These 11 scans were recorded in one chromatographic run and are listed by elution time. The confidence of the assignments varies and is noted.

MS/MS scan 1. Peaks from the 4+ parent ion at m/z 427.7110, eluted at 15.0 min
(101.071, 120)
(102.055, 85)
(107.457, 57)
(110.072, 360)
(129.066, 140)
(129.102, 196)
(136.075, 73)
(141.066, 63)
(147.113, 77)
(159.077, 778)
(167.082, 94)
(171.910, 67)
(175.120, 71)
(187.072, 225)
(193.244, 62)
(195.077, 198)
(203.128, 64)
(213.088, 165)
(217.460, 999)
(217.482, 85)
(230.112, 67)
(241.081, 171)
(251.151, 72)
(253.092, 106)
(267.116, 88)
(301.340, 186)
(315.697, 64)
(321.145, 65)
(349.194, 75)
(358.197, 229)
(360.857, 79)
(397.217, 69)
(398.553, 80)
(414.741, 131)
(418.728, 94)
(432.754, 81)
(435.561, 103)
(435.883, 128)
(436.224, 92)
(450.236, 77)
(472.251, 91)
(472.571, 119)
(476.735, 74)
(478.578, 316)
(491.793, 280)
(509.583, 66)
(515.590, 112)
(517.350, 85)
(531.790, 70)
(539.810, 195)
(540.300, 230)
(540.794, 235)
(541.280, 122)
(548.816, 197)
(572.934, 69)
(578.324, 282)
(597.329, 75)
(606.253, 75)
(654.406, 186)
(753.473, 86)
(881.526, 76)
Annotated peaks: none
Call: none found

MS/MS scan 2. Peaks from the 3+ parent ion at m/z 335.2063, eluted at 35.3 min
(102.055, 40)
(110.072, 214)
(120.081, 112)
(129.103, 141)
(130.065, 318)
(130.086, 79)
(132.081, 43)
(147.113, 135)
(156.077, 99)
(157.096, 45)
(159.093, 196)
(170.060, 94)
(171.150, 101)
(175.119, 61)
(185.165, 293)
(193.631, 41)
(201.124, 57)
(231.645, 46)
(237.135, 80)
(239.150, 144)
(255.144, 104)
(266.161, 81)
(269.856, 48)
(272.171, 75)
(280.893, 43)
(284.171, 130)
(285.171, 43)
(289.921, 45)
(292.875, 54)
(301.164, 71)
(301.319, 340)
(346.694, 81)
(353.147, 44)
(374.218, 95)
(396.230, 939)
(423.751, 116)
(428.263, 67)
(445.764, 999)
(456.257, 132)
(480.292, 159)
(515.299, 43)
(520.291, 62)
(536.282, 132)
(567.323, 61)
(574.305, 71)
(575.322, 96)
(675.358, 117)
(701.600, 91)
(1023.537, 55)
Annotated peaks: 175.119 [y1 +R], 272.171 [y2 +P], 536.282 [y4 +YT], 346.694 [y5++ +R], 396.230 [y6++ +V], 445.764 [y7++ +V], 255.144 [y2-NH3], 675.358 [y5-NH3], 185.165 [a2], 520.291 [int. VRYT]
Call: LVVRYTPR, 0.99
Mods: none
Explained intensity: 43%
Species: Mus musculus

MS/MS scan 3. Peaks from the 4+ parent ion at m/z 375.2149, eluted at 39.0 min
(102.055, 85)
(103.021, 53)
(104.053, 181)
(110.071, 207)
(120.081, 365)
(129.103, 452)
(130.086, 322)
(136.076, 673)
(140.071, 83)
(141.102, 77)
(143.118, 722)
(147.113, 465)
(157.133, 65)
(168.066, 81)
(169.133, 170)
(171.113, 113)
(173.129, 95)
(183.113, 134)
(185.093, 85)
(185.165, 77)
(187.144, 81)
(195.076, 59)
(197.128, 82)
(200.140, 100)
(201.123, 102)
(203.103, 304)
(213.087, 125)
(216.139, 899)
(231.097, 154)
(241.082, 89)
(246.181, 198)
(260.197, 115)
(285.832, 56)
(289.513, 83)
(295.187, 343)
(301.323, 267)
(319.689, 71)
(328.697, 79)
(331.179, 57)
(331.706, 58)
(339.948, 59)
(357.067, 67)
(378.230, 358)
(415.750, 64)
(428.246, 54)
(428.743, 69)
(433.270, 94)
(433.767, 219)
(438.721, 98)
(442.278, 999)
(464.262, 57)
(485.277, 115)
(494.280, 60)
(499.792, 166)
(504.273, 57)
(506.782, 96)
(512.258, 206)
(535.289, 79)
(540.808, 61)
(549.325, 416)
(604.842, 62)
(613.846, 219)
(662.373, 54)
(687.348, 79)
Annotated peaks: 147.113 [y1 +K], 246.181 [y2 +V], 442.278 [y7++], 295.187 [y7+++], 499.792 [y8++ +D], 549.325 [y9++ +V], 613.846 [y10++ +E], 171.113 [b2 +GL], 129.103 [y1-H2O], 130.086 [y1-NH3], 433.270 [y7-H2O++], 433.767 [y7-NH3++], 540.808 [y9-NH3++], 604.842 [y10-H2O++], 143.118 [a2], 102.055 [imm(E)]
Call: GLTEVDPVRREVK, 0.98
Mods: none
Explained intensity: 42%
Species: Mus musculus

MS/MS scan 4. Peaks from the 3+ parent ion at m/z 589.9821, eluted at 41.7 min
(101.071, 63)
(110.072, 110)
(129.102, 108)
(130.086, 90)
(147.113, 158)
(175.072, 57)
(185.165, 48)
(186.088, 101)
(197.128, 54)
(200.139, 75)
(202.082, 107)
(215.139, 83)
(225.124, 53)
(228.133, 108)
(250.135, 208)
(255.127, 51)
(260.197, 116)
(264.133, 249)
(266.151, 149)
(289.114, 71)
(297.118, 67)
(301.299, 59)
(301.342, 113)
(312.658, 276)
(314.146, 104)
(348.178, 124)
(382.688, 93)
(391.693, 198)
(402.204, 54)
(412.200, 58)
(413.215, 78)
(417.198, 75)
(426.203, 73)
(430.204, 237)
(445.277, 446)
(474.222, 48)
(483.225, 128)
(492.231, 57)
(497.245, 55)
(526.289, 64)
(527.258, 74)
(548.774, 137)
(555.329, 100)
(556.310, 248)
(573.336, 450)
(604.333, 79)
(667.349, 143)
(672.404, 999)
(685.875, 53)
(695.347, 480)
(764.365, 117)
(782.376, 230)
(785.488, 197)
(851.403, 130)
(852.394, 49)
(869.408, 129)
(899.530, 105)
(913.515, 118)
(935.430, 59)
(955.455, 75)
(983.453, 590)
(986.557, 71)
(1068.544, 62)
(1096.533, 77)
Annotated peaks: 147.113 [y1 +K], 672.404 [y6], 785.488 [y7 +L], 983.453 [b9], 1096.533 [b10 +L], 129.102 [y1-H2O], 130.086 [y1-NH3], 955.455 [a9], 1068.544 [a10], 101.071 [imm(Q)]
Call: MEPTAPDLQLVPEVTK, 0.55

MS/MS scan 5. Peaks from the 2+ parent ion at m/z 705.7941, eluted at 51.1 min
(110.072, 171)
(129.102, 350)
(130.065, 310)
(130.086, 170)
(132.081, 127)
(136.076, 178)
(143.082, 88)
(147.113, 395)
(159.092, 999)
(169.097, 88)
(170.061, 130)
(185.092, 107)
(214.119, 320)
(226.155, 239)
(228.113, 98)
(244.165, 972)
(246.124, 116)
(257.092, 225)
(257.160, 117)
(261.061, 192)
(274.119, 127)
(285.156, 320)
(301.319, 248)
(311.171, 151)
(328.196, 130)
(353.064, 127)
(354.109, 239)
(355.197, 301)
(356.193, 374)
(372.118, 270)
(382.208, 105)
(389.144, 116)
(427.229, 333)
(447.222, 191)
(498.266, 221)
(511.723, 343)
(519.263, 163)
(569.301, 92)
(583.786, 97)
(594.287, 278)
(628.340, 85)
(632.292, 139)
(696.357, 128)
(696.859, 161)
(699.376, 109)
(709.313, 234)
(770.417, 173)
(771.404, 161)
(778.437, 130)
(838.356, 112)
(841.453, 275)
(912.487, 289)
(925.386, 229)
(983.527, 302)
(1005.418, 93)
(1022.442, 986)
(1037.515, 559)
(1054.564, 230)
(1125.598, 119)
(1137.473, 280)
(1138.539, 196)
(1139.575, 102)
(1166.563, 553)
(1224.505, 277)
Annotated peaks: none
Call: unidentified

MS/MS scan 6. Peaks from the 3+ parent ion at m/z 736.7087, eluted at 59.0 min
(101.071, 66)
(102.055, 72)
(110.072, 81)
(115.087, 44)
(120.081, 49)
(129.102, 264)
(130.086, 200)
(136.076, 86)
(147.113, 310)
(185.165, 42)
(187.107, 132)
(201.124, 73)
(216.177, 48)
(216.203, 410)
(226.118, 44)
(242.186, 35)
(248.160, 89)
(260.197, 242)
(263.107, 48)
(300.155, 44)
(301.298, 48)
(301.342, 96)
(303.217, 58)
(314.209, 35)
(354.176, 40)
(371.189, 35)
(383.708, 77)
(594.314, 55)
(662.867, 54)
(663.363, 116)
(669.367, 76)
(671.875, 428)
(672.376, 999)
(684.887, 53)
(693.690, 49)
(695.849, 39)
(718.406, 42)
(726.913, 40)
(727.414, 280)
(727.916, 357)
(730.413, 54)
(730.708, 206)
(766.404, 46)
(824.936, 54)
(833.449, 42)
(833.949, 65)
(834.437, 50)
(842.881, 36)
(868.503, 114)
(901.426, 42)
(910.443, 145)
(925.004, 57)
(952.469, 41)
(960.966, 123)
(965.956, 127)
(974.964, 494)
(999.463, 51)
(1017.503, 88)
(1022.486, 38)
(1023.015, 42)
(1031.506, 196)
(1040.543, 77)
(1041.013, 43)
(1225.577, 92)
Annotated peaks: 147.113 [y1 +K], 260.197 [y2 +L], 693.690 [y16+++], 910.443 [b14++], 974.964 [b15++ +E], 1031.506 [b16++ +L], 129.102 [y1-H2O], 130.086 [y1-NH3], 242.186 [y2-H2O], 965.956 [b15-H2O++], 102.055 [a1], 730.708 [precursor-H2O+++], 101.071 [imm(Q)], 136.076 [imm(Y)]
Call: ETEQMQRYNQRLIEELK, 0.80

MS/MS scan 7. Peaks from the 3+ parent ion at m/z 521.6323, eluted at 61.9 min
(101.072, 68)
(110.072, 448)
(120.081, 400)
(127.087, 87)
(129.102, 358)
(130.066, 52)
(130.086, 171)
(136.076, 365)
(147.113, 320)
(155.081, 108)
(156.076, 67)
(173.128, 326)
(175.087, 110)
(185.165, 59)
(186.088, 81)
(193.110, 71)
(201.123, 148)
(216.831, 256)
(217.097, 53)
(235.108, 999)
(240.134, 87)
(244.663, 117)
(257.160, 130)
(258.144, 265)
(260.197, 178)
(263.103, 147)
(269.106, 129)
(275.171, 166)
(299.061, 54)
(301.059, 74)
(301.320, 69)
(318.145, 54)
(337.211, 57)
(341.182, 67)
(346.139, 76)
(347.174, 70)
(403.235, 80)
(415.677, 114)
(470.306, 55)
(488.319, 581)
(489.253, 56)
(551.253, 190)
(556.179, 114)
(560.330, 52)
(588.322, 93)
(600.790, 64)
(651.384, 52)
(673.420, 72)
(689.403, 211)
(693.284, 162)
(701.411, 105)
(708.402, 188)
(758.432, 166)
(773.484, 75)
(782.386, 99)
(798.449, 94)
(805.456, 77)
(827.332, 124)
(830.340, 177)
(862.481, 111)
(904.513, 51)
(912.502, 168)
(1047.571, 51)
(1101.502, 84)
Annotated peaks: none
Call: unassigned

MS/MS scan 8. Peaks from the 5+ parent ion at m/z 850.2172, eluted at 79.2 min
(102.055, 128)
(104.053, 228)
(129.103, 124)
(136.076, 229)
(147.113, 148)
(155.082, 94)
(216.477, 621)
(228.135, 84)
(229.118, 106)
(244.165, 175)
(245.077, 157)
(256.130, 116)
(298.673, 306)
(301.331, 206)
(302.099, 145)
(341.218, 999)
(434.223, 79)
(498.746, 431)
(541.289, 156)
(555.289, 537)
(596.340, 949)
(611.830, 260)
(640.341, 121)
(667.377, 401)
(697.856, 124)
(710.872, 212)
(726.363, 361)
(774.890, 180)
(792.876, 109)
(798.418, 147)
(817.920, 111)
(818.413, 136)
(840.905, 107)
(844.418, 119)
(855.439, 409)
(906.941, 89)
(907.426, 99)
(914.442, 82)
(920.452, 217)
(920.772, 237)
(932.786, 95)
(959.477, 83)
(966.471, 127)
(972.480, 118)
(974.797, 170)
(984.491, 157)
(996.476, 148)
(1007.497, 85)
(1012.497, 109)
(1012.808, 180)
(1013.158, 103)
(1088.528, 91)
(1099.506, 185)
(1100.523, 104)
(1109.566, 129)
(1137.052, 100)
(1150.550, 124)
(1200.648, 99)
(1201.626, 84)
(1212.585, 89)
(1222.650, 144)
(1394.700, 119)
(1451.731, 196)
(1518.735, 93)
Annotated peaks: none
Call: no peptide assigned

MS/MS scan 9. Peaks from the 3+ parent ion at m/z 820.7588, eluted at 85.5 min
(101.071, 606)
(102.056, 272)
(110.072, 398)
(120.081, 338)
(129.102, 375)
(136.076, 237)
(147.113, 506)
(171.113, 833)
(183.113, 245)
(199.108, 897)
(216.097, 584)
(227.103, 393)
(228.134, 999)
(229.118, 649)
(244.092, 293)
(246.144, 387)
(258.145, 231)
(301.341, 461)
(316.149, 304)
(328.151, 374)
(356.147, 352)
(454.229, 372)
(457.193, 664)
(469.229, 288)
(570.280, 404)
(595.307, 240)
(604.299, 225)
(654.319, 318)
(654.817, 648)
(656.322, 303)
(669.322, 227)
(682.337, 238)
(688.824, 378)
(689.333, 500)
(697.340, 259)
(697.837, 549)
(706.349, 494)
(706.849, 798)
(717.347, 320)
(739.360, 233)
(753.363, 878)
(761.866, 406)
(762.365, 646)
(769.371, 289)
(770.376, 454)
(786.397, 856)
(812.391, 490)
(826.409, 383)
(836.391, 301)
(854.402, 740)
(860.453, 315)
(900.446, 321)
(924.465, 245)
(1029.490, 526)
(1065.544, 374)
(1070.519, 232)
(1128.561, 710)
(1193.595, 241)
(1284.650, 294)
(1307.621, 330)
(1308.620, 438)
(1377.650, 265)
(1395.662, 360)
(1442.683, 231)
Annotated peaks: none
Call: unidentified
Several fragments fit a peptide of similar m/z: TPEELFHPLGADSQV (2+, m/z 820.40): 199.108 [b2], 246.144 [y2], 328.151 [b3], 457.193 [b4], 570.280 [b5], 717.347 [b6], 786.397 [y8], 854.402 [b7], 1070.519 [y10], 1307.621 [b12]

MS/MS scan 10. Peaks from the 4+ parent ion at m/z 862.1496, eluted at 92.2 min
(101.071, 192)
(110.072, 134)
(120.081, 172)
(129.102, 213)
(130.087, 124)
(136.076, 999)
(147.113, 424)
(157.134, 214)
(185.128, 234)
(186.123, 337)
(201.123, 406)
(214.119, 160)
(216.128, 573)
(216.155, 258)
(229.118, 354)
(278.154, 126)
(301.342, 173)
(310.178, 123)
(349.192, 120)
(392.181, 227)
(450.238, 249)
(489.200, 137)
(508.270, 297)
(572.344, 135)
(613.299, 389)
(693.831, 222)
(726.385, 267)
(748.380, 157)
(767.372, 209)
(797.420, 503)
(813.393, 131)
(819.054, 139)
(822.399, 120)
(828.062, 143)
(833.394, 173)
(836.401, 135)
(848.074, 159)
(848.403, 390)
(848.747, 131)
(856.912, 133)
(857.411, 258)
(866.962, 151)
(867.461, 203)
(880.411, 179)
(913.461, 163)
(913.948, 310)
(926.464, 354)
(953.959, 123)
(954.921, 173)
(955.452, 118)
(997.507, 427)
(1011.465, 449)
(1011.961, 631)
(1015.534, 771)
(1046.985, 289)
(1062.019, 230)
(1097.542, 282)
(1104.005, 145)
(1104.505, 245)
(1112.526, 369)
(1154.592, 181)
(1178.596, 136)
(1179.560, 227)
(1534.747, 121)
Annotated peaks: none
Call: unknown

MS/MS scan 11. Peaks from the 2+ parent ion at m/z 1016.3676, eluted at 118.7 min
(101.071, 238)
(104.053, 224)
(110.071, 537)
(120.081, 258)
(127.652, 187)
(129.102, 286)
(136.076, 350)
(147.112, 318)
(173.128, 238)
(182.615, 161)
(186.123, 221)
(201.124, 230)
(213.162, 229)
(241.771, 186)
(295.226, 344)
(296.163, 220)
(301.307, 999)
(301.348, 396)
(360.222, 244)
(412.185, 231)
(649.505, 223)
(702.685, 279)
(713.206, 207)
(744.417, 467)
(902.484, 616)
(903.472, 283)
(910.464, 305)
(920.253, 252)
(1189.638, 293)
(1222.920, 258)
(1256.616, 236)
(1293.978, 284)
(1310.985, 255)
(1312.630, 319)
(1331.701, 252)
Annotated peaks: none
Call: unassigned

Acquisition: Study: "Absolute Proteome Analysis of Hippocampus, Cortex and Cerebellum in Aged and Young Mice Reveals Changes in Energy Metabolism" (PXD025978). The sample was prepared from Mus musculus. Label-free total protein approach proteomics comparing young (1 month) and aged (22 month) mouse brains. Hippocampus, frontal cortex and cerebellum from five animals per age group were analysed to assess age-related changes in energy metabolism and neurotransmission proteins. Conditions of this sample: strain: C57BL/10J; extract: SDS lysate, MED FASP LysC and trypsin digest. Digestion of the proteins employed trypsin. Peptides were fragmented with HCD and the spectra were recorded on Q Exactive HF.